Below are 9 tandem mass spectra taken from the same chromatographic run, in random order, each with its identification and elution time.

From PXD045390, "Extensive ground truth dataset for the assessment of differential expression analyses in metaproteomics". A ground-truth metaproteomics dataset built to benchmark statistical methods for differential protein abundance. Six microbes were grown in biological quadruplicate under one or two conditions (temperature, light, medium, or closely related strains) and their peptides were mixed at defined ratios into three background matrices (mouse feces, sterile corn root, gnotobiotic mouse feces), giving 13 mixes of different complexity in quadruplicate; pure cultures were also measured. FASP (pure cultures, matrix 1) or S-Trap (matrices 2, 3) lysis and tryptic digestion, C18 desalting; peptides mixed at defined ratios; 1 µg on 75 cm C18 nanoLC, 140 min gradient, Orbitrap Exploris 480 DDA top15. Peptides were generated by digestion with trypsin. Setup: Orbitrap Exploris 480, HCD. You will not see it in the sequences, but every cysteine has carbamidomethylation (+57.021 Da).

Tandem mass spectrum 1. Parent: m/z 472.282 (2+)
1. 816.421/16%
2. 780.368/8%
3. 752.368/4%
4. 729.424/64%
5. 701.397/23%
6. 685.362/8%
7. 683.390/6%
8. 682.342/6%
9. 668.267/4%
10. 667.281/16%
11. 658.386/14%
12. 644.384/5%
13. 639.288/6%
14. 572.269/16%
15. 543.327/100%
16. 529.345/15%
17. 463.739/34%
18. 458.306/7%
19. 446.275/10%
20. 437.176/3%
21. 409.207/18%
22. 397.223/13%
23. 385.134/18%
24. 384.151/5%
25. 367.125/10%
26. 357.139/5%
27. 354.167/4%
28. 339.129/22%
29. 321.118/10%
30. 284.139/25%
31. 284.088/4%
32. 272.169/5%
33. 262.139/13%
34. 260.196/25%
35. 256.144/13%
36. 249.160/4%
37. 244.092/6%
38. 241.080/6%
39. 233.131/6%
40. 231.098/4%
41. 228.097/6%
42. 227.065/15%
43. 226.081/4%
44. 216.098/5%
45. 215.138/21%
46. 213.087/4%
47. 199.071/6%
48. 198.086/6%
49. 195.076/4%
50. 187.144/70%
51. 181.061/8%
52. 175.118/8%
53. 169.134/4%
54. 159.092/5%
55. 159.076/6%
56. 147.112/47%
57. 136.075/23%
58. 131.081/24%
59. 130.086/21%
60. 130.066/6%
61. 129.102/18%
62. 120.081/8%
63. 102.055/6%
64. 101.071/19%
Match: TLAEAGIIR
Probability correct: 0.99
Identified fragments: 102.055 is immonium E, 175.118 is y1+, 187.144 is a2+, 215.138 is b2+, 458.306 is y4+, 529.345 is y5+, 658.386 is y6+, 729.424 is y7+
Probable second peptide in the scan: QDGTPWLK (2+), giving 147.112 is y1+, 244.092 is b2+, 260.196 is y2+, 446.275 is y3+, 543.327 is y4+, 701.397 is y6+, 816.421 is y7+
Eluted at 63.3 min

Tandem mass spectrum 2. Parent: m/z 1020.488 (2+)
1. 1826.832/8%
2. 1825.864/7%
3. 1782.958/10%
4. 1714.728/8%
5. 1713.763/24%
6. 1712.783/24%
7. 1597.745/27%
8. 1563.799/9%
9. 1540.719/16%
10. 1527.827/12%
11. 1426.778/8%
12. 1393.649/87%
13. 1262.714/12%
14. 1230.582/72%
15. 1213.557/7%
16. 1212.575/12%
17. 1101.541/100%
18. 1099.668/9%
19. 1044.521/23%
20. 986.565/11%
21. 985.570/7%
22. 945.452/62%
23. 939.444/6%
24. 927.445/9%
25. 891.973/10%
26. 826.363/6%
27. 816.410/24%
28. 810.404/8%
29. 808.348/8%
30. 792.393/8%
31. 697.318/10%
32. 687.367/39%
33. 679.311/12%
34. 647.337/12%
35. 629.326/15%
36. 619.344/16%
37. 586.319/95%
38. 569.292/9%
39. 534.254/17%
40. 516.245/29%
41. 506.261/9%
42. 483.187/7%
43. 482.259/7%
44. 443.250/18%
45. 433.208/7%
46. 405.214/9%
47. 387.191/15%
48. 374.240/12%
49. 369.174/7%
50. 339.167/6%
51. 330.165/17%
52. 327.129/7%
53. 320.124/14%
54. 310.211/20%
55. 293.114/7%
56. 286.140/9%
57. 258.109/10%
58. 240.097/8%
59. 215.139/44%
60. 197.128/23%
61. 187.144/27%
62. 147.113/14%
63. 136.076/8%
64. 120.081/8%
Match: ITLDGFYEGVEETPDNIK
Probability correct: 0.99
Identified fragments: 120.081 is immonium F, 136.076 is immonium Y, 147.113 is y1+, 187.144 is a2+, 197.128 is b2-H2O+, 215.139 is b2+, 286.140 is int LDG, 293.114 is int YE, 310.211 is b3-H2O+, 320.124 is int DGF, 327.129 is int PDN, 330.165 is int TLD, 374.240 is y3+, 433.208 is int LDGF, 443.250 is b4+, 482.259 is b5-H2O+, 483.187 is int DGFY, 569.292 is y5-NH3+, 586.319 is y5+, 619.344 is a6+, 629.326 is b6-H2O+, 647.337 is b6+, 687.367 is y6+, 792.393 is b7-H2O+, 810.404 is b7+, 816.410 is y7+, 927.445 is y8-H2O+, 939.444 is b8+, 945.452 is y8+, 1044.521 is y9+, 1101.541 is y10+, 1212.575 is y11-H2O+, 1213.557 is y11-NH3+, 1230.582 is y11+, 1393.649 is y12+, 1540.719 is y13+, 1597.745 is y14+, 1825.864 is y16+
Eluted at 109.5 min

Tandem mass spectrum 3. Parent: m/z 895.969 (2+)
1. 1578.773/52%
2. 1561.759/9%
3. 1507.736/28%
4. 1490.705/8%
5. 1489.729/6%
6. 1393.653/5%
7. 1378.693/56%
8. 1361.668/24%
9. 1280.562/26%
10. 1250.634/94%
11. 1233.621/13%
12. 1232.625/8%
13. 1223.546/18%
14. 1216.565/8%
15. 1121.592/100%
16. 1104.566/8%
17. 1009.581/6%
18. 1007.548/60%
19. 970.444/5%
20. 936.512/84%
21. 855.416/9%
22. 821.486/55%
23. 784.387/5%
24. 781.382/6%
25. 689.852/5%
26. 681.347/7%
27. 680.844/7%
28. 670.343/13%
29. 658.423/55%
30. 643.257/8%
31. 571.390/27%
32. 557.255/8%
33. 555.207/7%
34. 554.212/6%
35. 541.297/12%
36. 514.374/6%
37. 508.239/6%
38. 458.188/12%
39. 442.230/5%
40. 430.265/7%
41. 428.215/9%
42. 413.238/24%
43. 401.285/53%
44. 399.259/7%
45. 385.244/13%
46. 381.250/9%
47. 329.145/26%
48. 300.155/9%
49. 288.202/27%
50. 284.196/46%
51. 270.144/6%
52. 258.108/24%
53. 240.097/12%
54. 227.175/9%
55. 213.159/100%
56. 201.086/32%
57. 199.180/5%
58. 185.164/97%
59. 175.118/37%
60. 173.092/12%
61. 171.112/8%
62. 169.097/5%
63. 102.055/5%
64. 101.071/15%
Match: IVAEQENADYSGIIIR
Probability correct: 0.99
Identified fragments: 101.071 is immonium Q, 102.055 is immonium E, 171.112 is int VA, 173.092 is int AE-CO, 175.118 is y1+, 185.164 is a2+, 201.086 is int AE, 213.159 is b2+, 240.097 is int EQ-H2O, 258.108 is int EQ, 284.196 is b3+, 288.202 is y2+, 300.155 is int VAE, 329.145 is int AEQ, 385.244 is a4+, 401.285 is y3+, 413.238 is b4+, 428.215 is int VAEQ, 458.188 is int AEQE, 514.374 is y4+, 541.297 is b5+, 571.390 is y5+, 658.423 is y6+, 670.343 is b6+, 680.844 is y12-H2O++, 681.347 is y12-H2O++ iso1, 689.852 is y12++, 781.382 is y14-NH3++, 784.387 is b7+, 821.486 is y7+, 855.416 is b8+, 936.512 is y8+, 970.444 is b9+, 1007.548 is y9+, 1104.566 is y10-NH3+, 1121.592 is y10+, 1232.625 is y11-H2O+, 1250.634 is y11+, 1361.668 is y12-NH3+, 1378.693 is y12+, 1489.729 is y13-H2O+, 1490.705 is y13-NH3+, 1507.736 is y13+, 1578.773 is y14+
Probable second peptide in the scan: ILATLGPASSEESM[+15.9949]IEK (2+), giving 227.175 is b2+, 399.259 is b4+, 1223.546 is y11+, 1280.562 is y12+, 1393.653 is y13+
Eluted at 87.8 min

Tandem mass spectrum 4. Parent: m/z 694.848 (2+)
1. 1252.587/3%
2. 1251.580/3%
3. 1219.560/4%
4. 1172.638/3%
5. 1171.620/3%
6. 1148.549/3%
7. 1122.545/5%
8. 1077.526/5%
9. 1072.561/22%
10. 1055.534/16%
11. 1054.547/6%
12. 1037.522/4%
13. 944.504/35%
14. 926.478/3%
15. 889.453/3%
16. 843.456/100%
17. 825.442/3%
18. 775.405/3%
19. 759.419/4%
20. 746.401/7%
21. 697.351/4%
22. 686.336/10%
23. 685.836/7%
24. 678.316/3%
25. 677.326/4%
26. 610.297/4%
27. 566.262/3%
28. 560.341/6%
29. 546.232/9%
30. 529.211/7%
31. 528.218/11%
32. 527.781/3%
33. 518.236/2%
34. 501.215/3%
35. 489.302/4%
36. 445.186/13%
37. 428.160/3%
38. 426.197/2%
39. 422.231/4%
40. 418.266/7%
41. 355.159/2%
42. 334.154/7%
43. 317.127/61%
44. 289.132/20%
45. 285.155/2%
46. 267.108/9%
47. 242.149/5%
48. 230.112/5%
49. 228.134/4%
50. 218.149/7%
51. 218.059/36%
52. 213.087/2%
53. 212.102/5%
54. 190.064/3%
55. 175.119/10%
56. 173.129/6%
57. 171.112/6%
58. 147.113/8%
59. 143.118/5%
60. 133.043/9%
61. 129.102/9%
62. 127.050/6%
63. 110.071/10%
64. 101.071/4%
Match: CGVQTPGEAASLAK
Probability correct: 0.99
Identified fragments: 101.071 is immonium Q, 129.102 is y1-H2O+, 133.043 is a1+, 147.113 is y1+, 190.064 is a2+, 212.102 is int QT-H2O, 218.059 is b2+, 218.149 is y2+, 228.134 is int VQ, 230.112 is int QT, 285.155 is int GVQ, 289.132 is a3+, 317.127 is b3+, 355.159 is int PGEA, 418.266 is y4+, 422.231 is y9++, 426.197 is int PGEAA, 428.160 is b4-NH3+, 445.186 is b4+, 489.302 is y5+, 518.236 is a5+, 527.781 is y11-H2O++, 528.218 is b5-H2O+, 529.211 is b5-NH3+, 546.232 is b5+, 560.341 is y6+, 685.836 is p-H2O++, 686.336 is p-NH3++, 746.401 is y8+, 825.442 is y9-H2O+, 843.456 is y9+, 944.504 is y10+, 1054.547 is y11-H2O+, 1055.534 is y11-NH3+, 1072.561 is y11+, 1171.620 is y12+
Eluted at 56.7 min

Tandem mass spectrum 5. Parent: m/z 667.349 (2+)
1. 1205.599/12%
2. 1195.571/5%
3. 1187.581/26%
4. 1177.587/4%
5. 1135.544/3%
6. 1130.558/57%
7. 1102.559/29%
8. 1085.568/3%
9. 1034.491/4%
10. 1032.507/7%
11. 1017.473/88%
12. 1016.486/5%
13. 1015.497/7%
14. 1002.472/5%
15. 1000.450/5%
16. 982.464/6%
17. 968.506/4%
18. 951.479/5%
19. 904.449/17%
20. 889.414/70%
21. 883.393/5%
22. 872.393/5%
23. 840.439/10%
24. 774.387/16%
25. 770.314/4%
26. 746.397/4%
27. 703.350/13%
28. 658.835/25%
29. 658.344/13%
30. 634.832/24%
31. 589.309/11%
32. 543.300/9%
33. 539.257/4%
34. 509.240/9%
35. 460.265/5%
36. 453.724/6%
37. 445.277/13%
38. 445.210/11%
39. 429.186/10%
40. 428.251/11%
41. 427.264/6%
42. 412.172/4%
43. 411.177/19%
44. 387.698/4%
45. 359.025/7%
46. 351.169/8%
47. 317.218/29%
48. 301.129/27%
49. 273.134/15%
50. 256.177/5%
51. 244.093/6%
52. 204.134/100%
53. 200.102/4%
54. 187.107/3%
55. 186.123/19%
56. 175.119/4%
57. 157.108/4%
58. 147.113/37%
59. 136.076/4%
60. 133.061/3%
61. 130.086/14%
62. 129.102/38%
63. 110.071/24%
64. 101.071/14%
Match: RVGFENADQIGK
Probability correct: 0.99
Identified fragments: 101.071 is immonium Q, 129.102 is y1-H2O+, 130.086 is y1-NH3+, 147.113 is y1+, 186.123 is y2-H2O+, 187.107 is y2-NH3+, 204.134 is y2+, 244.093 is int EN, 256.177 is b2+, 317.218 is y3+, 387.698 is b7++, 427.264 is y4-H2O+, 428.251 is y4-NH3+, 445.210 is b8++, 445.277 is y4+, 460.265 is b4+, 509.240 is b9++, 589.309 is b5+, 658.344 is p-H2O++, 658.835 is p-NH3++, 703.350 is b6+, 746.397 is a7+, 774.387 is b7+, 872.393 is b8-NH3+, 889.414 is b8+, 1000.450 is b9-NH3+, 1017.473 is b9+, 1102.559 is a10+, 1130.558 is b10+, 1177.587 is y11+, 1187.581 is b11+
Probable second peptide in the scan: HYQPDEIVM[+15.9949]GK (2+), giving 301.129 is b2+, 351.169 is y3+, 429.186 is b3+, 770.314 is b6+, 883.393 is b7+, 904.449 is y8+, 982.464 is b8+, 1032.507 is y9+, 1195.571 is y10+
Eluted at 49.3 min

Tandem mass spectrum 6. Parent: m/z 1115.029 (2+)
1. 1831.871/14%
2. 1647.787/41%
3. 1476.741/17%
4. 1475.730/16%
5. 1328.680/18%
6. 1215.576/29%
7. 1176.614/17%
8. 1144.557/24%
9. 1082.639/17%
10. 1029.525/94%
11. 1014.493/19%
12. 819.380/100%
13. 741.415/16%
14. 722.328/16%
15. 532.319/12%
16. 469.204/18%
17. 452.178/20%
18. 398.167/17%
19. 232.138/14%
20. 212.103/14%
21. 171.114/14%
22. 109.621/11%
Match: NPDAALGDFIADPLPPMDFGR
Probability correct: 0.90
Identified fragments: 171.114 is int LG, 212.103 is b2+, 232.138 is y2+, 398.167 is b4+, 452.178 is b5-NH3+, 469.204 is b5+, 722.328 is y6+, 819.380 is y7+, 1014.493 is b10+, 1029.525 is y9+, 1144.557 is y10+, 1215.576 is y11+, 1328.680 is y12+, 1475.730 is y13+, 1476.741 is y13+ iso1, 1647.787 is y15+, 1831.871 is y17+
Eluted at 125.6 min

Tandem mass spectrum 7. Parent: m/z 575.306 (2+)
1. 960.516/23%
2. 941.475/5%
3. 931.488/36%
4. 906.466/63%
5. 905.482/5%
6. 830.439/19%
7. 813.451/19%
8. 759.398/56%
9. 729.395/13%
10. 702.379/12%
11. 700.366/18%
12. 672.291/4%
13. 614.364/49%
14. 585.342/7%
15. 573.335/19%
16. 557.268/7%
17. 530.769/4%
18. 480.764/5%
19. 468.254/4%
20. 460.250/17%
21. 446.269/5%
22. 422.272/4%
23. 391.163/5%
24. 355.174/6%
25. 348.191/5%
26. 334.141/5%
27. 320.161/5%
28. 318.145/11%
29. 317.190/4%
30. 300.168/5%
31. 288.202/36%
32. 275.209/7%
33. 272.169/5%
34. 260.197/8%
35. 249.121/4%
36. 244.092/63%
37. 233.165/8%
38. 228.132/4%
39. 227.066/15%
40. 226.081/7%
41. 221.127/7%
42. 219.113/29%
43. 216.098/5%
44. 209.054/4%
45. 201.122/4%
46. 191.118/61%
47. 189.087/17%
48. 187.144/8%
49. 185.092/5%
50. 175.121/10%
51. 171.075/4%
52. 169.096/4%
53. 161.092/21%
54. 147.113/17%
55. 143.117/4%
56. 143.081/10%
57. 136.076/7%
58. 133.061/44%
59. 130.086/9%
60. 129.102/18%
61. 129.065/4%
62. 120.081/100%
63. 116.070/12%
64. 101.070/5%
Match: AFTTDPAWLK
Probability correct: 0.90
Identified fragments: 120.081 is immonium F, 129.102 is y1-H2O+, 130.086 is y1-NH3+, 147.113 is y1+, 191.118 is a2+, 219.113 is b2+, 260.197 is y2+, 320.161 is b3+, 355.174 is int PAW, 614.364 is y5+, 729.395 is y6+, 830.439 is y7+, 931.488 is y8+
Probable second peptide in the scan: DQFGEIGDLR (2+), giving 244.092 is b2+, 288.202 is y2+, 391.163 is b3+, 460.250 is y4+, 573.335 is y5+, 702.379 is y6+, 759.398 is y7+, 906.466 is y8+
Eluted at 85.7 min

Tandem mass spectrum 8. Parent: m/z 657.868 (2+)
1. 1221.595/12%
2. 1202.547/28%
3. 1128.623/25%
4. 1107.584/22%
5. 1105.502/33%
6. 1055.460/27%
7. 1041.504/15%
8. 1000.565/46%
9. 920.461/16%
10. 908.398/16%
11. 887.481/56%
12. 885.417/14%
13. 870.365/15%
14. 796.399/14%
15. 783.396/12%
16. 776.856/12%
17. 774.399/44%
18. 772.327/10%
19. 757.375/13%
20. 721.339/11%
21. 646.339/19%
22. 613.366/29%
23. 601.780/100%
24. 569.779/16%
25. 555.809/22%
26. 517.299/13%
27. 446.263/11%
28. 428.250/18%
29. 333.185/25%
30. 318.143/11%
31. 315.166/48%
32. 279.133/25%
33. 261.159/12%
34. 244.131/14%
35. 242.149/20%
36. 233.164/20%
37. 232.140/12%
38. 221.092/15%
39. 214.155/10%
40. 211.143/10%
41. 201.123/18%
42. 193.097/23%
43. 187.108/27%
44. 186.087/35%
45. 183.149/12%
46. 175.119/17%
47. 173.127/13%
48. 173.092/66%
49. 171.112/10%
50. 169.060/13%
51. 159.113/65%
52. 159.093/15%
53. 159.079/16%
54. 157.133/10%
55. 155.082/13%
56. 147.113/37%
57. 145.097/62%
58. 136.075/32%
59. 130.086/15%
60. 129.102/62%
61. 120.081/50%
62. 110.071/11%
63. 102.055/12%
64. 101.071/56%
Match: SVQLLQEALGEK
Probability correct: 0.99
Identified fragments: 101.071 is immonium Q, 102.055 is immonium E, 129.102 is y1-H2O+, 130.086 is y1-NH3+, 147.113 is y1+, 159.113 is a2+, 187.108 is b2+, 242.149 is int ALG, 315.166 is b3+, 428.250 is b4+, 446.263 is y4+, 517.299 is y5+, 555.809 is y10-H2O++, 646.339 is y6+, 757.375 is y7-NH3+, 774.399 is y7+, 887.481 is y8+, 1000.565 is y9+, 1128.623 is y10+
Eluted at 91.9 min

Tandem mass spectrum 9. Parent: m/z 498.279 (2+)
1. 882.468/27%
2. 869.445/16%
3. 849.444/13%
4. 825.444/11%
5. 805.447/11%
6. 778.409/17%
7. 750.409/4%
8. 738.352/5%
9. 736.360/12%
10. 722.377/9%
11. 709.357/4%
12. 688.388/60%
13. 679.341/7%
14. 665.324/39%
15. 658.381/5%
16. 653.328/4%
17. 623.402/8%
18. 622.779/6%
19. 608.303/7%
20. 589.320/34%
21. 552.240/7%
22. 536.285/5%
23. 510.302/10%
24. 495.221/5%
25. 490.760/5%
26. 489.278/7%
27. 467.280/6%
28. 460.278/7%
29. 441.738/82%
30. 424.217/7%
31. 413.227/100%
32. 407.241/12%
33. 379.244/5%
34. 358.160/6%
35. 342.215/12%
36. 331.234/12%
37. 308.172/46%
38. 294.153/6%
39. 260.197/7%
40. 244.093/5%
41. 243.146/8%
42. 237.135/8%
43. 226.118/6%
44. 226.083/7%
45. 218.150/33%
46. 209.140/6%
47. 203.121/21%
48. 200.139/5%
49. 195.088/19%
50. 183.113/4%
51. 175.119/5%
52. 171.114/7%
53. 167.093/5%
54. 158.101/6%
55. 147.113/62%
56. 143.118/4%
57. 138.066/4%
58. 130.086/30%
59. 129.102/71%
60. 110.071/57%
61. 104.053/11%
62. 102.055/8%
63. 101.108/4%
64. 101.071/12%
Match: IGHVEEIAK
Probability correct: 0.99
Identified fragments: 101.108 is immonium K, 102.055 is immonium E, 110.071 is immonium H, 129.102 is y1-H2O+, 130.086 is y1-NH3+, 143.118 is a2+, 147.113 is y1+, 167.093 is int GH-CO, 171.114 is b2+, 195.088 is int GH, 200.139 is y2-H2O+, 209.140 is int HV-CO, 218.150 is y2+, 237.135 is int HV, 308.172 is b3+, 331.234 is y3+, 358.160 is int VEE, 379.244 is a4+, 407.241 is b4+, 413.227 is y7++, 441.738 is y8++, 460.278 is y4+, 489.278 is p-H2O++, 495.221 is int HVEE, 536.285 is b5+, 589.320 is y5+, 665.324 is b6+, 688.388 is y6+, 750.409 is a7+, 778.409 is b7+, 825.444 is y7+, 849.444 is b8+, 882.468 is y8+
Eluted at 40.1 min